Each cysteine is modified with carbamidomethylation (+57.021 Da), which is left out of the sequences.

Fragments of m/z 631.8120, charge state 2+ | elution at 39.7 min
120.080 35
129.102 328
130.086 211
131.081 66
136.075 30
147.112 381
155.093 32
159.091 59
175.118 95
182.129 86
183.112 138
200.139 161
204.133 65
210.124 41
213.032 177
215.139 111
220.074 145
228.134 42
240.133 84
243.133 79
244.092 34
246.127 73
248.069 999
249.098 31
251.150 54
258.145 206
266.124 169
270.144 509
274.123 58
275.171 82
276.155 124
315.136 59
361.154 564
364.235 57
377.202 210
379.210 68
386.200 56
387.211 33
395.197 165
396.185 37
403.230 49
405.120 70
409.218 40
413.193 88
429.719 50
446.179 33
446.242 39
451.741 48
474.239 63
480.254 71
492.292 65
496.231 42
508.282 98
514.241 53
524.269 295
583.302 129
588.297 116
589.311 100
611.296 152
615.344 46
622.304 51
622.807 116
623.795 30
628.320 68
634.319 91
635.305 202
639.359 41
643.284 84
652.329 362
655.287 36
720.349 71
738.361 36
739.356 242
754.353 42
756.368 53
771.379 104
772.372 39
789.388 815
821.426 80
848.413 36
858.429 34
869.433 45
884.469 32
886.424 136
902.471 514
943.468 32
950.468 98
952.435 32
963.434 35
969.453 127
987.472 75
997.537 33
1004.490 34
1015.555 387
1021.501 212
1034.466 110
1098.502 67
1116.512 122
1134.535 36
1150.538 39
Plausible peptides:
#1 SCLLHQFTEK | 99%
PTMs: only the fixed ones; Monoisotopic mass: 1261.6125 Da; Mass error: -2.4 ppm; Matched intensity: 68%; Species: Homo sapiens; Order not shown by the fragments: none
Peaks accounted for: 120.08 -> Imm-F | 129.10 -> y1-H2O | 130.09 -> y1-NH3 | 147.11 -> y1 | 220.07 -> a2 | 246.13 -> int CL-CO | 248.07 -> b2 | 251.15 -> int LH | 258.15 -> y2-H2O | 266.12 -> int HQ | 274.12 -> int CL | 276.16 -> y2 | 361.15 -> b3 | 364.24 -> int LLH | 377.20 -> y3 | 379.21 -> int LHQ | 395.20 -> y6^2 | 413.19 -> int HQF | 446.24 -> a4 | 451.74 -> y7^2 | 474.24 -> b4 | 492.29 -> int LLHQ | 508.28 -> y8^2 | 514.24 -> int HQFT | 524.27 -> y4 | 583.30 -> a5 | 588.30 -> y9^2 | 611.30 -> b5 | 622.81 -> prec-H2O^2 | 634.32 -> y5-H2O | 635.31 -> y5-NH3 | 652.33 -> y5 | 739.36 -> b6 | 771.38 -> y6-H2O | 789.39 -> y6 | 858.43 -> a7 | 884.47 -> y7-H2O | 886.42 -> b7 | 902.47 -> y7 | 969.45 -> b8-H2O | 987.47 -> b8 | 997.54 -> y8-H2O | 1015.56 -> y8 | 1098.50 -> b9-H2O | 1116.51 -> b9

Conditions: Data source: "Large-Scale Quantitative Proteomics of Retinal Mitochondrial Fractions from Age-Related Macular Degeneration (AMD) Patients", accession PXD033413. Species: Homo sapiens. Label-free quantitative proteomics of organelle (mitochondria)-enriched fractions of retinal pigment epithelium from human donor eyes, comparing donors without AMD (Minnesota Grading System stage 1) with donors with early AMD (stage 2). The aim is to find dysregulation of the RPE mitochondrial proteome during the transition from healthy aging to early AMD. Sample details: material: retinal pigment epithelium, organelle-enriched fraction; clinical group: early AMD (Minnesota Grading System stage 2). Enzyme used for proteolysis: trypsin. Mass spectrometer used: Orbitrap Fusion Lumos.